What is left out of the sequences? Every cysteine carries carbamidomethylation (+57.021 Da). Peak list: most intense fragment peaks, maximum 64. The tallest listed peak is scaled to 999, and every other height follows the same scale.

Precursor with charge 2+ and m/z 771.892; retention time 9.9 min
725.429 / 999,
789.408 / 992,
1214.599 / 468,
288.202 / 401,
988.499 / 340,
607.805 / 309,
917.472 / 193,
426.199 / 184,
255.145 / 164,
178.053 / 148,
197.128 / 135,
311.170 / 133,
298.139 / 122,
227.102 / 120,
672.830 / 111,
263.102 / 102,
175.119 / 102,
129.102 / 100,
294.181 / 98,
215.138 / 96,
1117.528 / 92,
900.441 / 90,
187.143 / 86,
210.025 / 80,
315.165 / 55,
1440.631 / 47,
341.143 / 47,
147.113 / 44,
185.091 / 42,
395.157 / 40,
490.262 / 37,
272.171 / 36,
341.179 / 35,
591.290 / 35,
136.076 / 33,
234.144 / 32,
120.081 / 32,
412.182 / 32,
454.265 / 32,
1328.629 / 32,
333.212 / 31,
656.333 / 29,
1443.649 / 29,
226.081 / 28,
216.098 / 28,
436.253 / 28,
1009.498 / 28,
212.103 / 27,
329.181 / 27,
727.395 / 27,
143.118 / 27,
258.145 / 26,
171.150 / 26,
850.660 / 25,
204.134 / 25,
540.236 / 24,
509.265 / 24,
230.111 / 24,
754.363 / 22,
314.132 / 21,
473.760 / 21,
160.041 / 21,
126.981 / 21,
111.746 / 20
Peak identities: y1 (175.119), y2 (288.202), y4 (490.262), y7 (789.408), y8 (917.472), y9 (988.499), y10 (1117.528), y11 (1214.599), y11++ (607.805), y12 (1328.629), b2 (215.138), b3 (329.181), b7 (754.363), y8-NH3 (900.441), b2-H2O (197.128), b3-H2O (311.170), a2 (187.143), internal NP (212.103), internal TN (216.098), internal PE (227.102), internal PEA (298.139), internal NPE (341.143), internal NPEA (412.182), internal PEAQ (426.199)
Sequence: LTNPEAQPTTSDLR - very strong
Modified residues: none
Formula: C64H107N19O25
Explained intensity: 60%
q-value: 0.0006
Precursor neutral mass: 1541.769 Da

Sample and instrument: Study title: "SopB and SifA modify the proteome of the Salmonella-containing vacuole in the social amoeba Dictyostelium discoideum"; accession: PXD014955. Organisms in this study: Dictyostelium discoideum and Salmonella enterica subsp. enterica serovar Typhimurium str. 14028S. Conditions of this sample: fraction: gel slice 2. Proteins were cut into peptides with trypsin. The instrument in this experiment was Q Exactive; ions were fragmented by HCD.